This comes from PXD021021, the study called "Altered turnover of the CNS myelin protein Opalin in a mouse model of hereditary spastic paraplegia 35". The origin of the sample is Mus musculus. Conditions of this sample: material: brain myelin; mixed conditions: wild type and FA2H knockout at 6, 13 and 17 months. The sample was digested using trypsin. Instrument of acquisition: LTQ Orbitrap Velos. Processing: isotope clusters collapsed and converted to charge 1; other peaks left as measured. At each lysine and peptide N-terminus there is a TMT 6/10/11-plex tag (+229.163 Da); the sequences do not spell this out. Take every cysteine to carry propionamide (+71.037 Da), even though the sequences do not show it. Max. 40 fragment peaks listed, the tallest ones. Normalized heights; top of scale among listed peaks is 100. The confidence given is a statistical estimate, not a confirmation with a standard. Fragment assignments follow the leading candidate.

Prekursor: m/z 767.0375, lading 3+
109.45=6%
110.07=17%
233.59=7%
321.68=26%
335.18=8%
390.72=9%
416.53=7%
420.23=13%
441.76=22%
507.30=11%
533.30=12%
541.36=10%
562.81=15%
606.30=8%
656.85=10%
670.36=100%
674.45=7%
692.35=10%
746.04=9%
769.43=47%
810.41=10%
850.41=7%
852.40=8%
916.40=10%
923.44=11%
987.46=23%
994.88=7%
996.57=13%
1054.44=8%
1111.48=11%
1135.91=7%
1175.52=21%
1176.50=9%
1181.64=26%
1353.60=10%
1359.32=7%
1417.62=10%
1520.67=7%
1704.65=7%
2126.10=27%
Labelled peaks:
y4	420.23
y5	606.30
y7	916.40
y8	987.46
y10	1175.52
y12	1417.62
b3	533.30
b4	670.36
b5	769.43
b6^2	441.76
b7	996.57
b8^2	562.81
b9	1181.64
b10^2	656.85
b11^2	692.35
y8-CH4SO	923.44
imm H	110.07
Sequences that fit: {"AMTHVINQGMAM(+15.99)YWGTSR": "99%"}
Formula: C96[13C]4H156N27[15N]O28S3
Calculated mass: 2298.0911 Da
Precursor error: -0.2 ppm
Share of listed intensity explained: 62%
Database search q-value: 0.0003
Observed mass: 2298.091 Da
Stretches of unproven order: A1-T3, M12-Y13, G15-R18